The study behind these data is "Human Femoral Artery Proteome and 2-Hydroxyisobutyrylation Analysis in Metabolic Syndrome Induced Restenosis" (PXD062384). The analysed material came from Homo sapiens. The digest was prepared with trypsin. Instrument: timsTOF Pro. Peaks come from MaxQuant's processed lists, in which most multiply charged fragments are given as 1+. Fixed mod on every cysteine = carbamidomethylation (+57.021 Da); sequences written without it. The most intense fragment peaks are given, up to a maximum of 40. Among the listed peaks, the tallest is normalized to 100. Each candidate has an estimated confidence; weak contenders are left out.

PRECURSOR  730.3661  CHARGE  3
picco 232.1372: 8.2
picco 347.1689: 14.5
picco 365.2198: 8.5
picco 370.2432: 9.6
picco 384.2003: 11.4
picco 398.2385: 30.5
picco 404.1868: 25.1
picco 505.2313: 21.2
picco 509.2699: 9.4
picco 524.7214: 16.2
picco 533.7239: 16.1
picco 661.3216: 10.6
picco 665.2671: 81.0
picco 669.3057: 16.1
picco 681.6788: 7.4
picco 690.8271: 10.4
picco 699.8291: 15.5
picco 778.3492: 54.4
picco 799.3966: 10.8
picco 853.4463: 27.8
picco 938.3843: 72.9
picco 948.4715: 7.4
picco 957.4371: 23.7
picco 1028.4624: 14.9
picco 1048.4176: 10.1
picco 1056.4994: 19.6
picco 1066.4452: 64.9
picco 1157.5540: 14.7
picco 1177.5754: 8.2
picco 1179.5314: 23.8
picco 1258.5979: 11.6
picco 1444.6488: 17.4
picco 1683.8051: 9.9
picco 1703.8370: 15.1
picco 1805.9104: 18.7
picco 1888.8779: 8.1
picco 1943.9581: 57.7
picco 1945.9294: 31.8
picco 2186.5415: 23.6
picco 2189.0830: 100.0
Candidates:
1) FVHTSFHGVGHDYVQLAFK, weak
Observed mass: 2188.076 Da
Peak labels:
- p, 2189.0830
- y16, 1805.9104
- b3, 384.2003
- y3, 365.2198
- b17(2+), 948.4715